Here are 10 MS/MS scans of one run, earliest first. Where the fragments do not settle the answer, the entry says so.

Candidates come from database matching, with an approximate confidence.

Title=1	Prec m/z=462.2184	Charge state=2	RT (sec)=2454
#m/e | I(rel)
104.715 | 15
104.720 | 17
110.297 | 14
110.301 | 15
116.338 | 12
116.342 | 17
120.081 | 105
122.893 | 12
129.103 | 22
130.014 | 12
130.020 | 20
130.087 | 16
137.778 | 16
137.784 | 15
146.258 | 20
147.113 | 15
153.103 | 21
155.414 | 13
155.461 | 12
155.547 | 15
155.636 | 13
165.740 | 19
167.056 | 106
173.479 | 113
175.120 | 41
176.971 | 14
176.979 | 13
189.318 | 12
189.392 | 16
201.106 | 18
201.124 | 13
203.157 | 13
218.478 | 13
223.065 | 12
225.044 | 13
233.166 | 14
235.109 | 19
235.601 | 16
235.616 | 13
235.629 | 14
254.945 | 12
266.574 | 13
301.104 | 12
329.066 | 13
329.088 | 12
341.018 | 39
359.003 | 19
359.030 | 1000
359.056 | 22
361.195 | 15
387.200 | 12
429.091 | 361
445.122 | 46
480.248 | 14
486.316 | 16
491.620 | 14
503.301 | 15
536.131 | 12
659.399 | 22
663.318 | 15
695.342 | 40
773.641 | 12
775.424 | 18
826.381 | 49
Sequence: PMSQGFEK [low]
Observed mass: 922.422 Da
Fragment assignments:
imm F	120.081
y(7)	826.381
y(6)	695.342
y(1)-H2O	129.103
a(2)	201.106
y(1)-NH3	130.087
y(1)	147.113
y(4)	480.248

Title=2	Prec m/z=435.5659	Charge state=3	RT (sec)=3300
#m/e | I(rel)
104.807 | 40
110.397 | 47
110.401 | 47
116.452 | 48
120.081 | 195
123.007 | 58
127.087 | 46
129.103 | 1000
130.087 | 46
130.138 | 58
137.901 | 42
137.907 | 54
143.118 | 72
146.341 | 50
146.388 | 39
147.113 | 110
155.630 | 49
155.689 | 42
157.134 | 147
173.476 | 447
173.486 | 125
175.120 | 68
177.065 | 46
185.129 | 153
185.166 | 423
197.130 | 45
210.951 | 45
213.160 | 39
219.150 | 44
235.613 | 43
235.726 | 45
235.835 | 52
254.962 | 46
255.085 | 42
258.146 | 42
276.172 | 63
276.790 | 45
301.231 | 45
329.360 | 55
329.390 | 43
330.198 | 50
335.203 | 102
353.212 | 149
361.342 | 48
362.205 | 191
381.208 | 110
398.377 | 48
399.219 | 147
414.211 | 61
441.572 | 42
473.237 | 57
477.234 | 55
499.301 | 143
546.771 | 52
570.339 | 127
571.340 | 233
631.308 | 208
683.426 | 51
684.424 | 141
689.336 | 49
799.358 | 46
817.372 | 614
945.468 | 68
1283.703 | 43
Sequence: LVFKGEGPDSQK [high]
Precursor mass error: -1.0 ppm
Bond coverage: 7 of 11
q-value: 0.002
Organism: Nitratidesulfovibrio vulgaris
Observed mass: 1303.676 Da
Fragment assignments:
y(1)-H2O	129.103
y(8)	817.372
a(2)	185.166
y(6)	631.308
imm F	120.081
y(3)	362.205
y(1)	147.113
y(9)	945.468
y(9)++	473.237
y(4)	477.234
y(10)++	546.771
y(1)-NH3	130.087
y(8)-H2O	799.358
y(2)-NH3	258.146
b(2)	213.160

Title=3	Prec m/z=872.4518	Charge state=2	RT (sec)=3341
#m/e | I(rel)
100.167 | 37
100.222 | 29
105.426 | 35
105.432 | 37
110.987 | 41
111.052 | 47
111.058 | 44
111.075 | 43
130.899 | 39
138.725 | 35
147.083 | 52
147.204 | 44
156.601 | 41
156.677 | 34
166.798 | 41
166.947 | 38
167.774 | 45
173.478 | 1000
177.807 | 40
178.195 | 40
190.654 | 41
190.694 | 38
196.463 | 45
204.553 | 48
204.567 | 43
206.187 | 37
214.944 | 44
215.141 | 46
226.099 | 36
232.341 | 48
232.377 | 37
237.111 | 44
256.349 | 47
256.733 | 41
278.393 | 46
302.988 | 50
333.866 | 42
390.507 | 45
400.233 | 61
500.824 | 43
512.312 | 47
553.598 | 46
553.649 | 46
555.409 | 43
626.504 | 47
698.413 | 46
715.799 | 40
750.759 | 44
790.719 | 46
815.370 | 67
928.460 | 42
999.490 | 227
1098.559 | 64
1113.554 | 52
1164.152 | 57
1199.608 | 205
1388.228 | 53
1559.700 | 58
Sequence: LTDTITVAINDGEGPAR picked at isotope +1 [fairly high]
Bond coverage: 7 of 16
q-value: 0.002
Organism: Nitratidesulfovibrio vulgaris
Observed mass: 1742.889 Da (M+1 peak)
Fragment assignments:
y(10)	999.490
y(12)	1199.608
y(8)	815.370
y(11)	1098.559
y(4)	400.233
b(2)	215.141
y(9)	928.460

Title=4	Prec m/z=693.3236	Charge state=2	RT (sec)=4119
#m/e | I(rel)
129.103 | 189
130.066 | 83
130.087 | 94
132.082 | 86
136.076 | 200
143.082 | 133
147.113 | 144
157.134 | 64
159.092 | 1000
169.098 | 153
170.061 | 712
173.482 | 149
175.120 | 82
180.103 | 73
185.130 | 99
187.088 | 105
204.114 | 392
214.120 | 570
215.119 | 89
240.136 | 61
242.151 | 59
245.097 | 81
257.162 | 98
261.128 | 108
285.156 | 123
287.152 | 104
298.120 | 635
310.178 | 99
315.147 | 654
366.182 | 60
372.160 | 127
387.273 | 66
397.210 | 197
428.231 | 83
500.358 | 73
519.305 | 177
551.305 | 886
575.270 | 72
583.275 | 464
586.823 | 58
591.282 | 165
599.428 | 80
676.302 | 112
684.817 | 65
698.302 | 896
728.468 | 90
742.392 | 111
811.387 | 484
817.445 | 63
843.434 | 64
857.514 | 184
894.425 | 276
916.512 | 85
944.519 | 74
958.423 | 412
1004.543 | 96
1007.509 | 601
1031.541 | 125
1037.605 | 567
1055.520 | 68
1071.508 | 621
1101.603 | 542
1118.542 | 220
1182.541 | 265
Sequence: WQIM(+15.99)IN(+0.98)GESYK [high]
Precursor mass error: -0.5 ppm
Bond coverage: 8 of 10
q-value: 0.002
Organism: Nitratidesulfovibrio vulgaris
Observed mass: 1384.633 Da
Fragment assignments:
imm W	159.092
y(6)	698.302
b(2)	315.147
b(2)-NH3	298.120
y(9)	1071.508
y(9)-CH4SO	1007.509
y(7)	811.387
y(5)	583.275
y(8)	958.423
y(8)-CH4SO	894.425
y(10)-NH3	1182.541
imm Y	136.076
y(3)	397.210
y(1)-H2O	129.103
y(10)-H2O++	591.282
y(1)	147.113
int. IM(+15.99)	261.128
a(2)	287.152
y(2)	310.178
y(1)-NH3	130.087
b(3)	428.231
b(4)	575.270
prec-NH3++	684.817
int. QI	242.151

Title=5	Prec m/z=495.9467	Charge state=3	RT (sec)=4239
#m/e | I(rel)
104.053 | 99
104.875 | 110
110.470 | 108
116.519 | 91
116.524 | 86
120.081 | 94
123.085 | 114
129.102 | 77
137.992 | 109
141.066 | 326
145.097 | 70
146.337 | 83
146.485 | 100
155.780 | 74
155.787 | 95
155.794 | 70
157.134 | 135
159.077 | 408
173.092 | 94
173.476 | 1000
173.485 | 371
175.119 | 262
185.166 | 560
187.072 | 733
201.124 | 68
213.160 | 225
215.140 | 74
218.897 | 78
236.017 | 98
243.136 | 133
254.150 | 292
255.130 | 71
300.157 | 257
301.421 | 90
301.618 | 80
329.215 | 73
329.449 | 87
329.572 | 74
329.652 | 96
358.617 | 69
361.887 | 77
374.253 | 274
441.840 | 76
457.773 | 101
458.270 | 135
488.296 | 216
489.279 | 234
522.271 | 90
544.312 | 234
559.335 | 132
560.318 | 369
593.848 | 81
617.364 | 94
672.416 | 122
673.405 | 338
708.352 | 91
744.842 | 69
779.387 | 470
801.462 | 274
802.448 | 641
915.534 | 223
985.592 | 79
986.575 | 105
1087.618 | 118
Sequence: GELVTAIELAN(+0.98)AKR [fairly high]
Precursor mass error: -1.1 ppm
Bond coverage: 11 of 13
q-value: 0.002
Organism: Nitratidesulfovibrio vulgaris
Observed mass: 1484.818 Da
Fragment assignments:
b(2)	187.072
y(7)	802.448
a(2)	159.077
y(5)	560.318
y(6)	673.405
y(3)	374.253
y(1)	175.119
b(3)	300.157
y(10)++	544.312
y(4)	489.279
y(8)	915.534
y(8)++	458.270
y(10)	1087.618
y(9)	986.575
y(11)++	593.848

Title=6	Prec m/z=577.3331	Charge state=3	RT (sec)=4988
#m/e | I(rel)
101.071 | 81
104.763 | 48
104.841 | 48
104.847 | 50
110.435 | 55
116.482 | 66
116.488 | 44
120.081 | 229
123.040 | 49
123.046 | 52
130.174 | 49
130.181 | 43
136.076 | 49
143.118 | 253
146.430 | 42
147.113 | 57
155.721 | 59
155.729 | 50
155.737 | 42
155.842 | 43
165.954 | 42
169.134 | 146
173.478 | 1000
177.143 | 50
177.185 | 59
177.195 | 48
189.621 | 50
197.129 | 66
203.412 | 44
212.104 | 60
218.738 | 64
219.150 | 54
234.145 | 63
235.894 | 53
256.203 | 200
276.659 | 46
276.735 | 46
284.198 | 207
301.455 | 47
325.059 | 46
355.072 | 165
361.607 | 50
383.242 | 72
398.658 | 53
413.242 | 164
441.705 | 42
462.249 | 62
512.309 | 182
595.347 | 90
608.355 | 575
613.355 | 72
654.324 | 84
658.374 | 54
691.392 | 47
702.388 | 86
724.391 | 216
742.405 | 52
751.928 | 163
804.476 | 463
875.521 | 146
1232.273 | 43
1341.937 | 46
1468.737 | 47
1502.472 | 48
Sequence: (+57.02)-LLEVTEIAPVPQHVK [medium]
Observed mass: 1728.977 Da
Fragment assignments:
y(5)	608.355
y(7)	804.476
a(1)	143.118
b(6)-H2O	724.391
b(2)	284.198
a(2)	256.203
b(4)	512.309
b(3)	413.242
int. PV-CO	169.134
y(8)	875.521
b(5)-H2O	595.347
imm Q	101.071
b(5)	613.355
y(3)	383.242
int. PV	197.129
int. VPQH	462.249
y(1)	147.113
int. PVPQHV	658.374
b(6)	742.405

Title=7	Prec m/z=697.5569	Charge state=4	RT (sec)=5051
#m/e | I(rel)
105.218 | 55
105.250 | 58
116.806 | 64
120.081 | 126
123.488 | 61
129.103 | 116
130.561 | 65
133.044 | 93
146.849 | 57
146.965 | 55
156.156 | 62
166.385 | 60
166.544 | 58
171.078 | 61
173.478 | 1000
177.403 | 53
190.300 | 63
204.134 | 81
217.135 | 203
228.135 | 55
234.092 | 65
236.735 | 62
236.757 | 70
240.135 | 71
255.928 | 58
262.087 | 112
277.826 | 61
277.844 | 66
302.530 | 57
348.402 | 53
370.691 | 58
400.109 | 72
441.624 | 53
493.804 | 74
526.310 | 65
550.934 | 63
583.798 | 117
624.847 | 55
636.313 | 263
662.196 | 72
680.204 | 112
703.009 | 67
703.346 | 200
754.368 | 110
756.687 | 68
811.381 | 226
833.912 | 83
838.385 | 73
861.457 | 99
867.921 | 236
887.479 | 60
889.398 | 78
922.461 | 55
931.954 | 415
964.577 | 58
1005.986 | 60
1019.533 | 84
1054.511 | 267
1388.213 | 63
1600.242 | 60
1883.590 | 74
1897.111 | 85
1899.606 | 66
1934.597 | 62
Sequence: C(+57.02)TEEC(+57.02)PFGALDDDEKGTPKPNYSR picked at isotope +1 [fairly high]
Bond coverage: 8 of 23
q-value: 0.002
Organism: Nitratidesulfovibrio vulgaris
Observed mass: 2786.198 Da (M+1 peak)
Fragment assignments:
y(17)++	931.954
y(5)	636.313
y(15)++	867.921
y(14)++	811.381
y(19)+++ 13C	703.346
imm F	120.081
b(2)	262.087
b(5)	680.204
y(7)	861.457
a(1)	133.044
y(9)	1019.533
b(5)-H2O	662.196
y(19)+++	703.009
a(2)	234.092

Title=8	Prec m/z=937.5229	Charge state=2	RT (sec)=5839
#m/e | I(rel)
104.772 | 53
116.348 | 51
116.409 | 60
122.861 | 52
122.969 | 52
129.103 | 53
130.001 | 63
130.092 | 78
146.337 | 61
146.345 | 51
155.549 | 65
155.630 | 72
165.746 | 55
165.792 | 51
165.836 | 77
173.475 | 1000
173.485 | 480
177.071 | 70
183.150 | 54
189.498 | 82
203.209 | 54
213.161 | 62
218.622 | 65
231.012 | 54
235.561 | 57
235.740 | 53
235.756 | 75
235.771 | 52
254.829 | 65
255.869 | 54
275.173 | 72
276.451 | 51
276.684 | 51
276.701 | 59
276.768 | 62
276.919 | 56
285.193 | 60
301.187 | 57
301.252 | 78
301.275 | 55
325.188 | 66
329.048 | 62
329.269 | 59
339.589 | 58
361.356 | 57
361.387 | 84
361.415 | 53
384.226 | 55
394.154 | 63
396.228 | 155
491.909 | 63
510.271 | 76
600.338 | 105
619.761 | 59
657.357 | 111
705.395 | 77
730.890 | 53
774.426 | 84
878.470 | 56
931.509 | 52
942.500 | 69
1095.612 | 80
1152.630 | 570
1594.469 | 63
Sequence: unassigned
Observed mass: 1873.031 Da

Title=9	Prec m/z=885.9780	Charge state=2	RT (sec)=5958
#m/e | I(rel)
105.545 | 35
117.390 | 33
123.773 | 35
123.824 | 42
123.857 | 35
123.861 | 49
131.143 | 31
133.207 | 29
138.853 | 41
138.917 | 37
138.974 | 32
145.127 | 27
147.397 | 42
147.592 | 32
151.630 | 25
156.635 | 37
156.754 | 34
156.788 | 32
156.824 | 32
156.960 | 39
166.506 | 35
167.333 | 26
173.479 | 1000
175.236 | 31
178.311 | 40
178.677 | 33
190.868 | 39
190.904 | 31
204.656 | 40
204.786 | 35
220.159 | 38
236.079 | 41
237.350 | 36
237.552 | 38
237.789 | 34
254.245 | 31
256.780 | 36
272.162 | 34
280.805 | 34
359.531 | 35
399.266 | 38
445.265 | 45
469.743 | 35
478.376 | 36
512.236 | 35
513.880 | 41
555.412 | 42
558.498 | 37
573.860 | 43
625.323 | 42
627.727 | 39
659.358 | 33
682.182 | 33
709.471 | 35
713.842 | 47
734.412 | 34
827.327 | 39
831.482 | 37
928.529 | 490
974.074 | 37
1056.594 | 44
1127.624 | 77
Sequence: SALEELAQPPVFEALR picked at isotope +1 [medium]
Observed mass: 1769.941 Da (M+1 peak)
Fragment assignments:
y(8)	928.529
y(10)	1127.624
y(9)	1056.594
b(6)-H2O	625.323
y(7)	831.482
b(5)-H2O	512.236
b(3)	272.162
y(6)	734.412

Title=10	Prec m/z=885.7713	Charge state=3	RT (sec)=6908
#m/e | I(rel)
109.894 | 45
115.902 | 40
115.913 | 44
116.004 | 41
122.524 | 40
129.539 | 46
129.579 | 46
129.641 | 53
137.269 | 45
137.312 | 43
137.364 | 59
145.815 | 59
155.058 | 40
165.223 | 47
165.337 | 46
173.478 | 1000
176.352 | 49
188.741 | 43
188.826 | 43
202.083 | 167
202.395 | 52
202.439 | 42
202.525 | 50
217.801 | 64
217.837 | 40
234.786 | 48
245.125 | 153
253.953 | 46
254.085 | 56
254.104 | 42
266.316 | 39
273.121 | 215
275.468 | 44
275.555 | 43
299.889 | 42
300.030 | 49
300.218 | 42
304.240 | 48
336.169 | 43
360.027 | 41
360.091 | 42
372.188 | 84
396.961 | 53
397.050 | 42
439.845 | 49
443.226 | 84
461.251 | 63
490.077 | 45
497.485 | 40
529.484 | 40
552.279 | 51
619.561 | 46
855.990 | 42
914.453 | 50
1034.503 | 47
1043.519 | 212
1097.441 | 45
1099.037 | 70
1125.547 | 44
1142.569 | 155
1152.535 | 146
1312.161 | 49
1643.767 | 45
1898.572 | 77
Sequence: (+57.02)-SGAVAQGLSAINTYLGKNDADDYVR [very low]
Observed mass: 2654.292 Da
Fragment assignments:
b(3)	273.121
b(21)-H2O++	1043.519
b(2)	202.083
y(21)++	1142.569
a(3)	245.125
y(10)	1152.535
b(4)	372.188
b(5)	443.226
y(4)	552.279
y(16)++	914.453
y(19)-NH3++	1034.503
y(14)	1643.767

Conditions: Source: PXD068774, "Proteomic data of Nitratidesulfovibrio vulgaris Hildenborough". The biological material was derived from Nitratidesulfovibrio vulgaris str. Hildenborough. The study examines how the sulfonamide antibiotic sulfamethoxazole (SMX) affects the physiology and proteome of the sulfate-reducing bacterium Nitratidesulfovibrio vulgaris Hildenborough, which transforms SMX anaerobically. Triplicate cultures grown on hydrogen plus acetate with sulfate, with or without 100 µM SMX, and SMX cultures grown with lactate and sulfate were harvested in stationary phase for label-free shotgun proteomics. Experimental condition: strain: Hildenborough DSM 644; material: whole cell pellet; treatment: no sulfamethoxazole; dose: 0 µM; medium: hydrogen, acetate, sulfate; time: day 31, late stationary phase; extract: tryptic digest of crude extract. Digestion enzyme: trypsin. Peptides were fragmented with HCD and the spectra were recorded on Orbitrap Fusion.